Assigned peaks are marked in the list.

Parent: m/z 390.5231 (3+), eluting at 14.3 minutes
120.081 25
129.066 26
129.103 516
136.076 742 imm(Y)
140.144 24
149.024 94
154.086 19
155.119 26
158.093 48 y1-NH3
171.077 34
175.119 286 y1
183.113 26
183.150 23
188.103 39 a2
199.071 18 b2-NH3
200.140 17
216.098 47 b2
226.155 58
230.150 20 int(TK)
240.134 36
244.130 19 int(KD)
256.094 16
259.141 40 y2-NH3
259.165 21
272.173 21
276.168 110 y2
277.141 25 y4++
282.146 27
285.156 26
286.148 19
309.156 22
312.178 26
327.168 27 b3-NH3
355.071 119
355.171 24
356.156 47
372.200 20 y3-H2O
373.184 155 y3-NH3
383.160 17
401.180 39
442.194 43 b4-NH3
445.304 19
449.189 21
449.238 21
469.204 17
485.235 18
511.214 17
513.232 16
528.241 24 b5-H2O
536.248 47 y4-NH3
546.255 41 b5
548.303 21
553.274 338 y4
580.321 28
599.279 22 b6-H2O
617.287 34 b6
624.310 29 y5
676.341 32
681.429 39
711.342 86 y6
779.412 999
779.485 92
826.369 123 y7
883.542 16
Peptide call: NTKDSAYNTR (high)
Modified residues: none
Molecular formula: C47H76N16O19
Calculated monoisotopic mass: 1168.5473 Da
Bonds covered: 7 of 9
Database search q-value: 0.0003

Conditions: Sample from Homo sapiens. Sample details: material: lung tumor tissue; clinical group: non-small cell lung carcinoma; extract: MHC class I immunoprecipitation (W6/32), eluted peptides. The samples were not digested with a protease. The experiment used orbitrap as its mass spectrometer.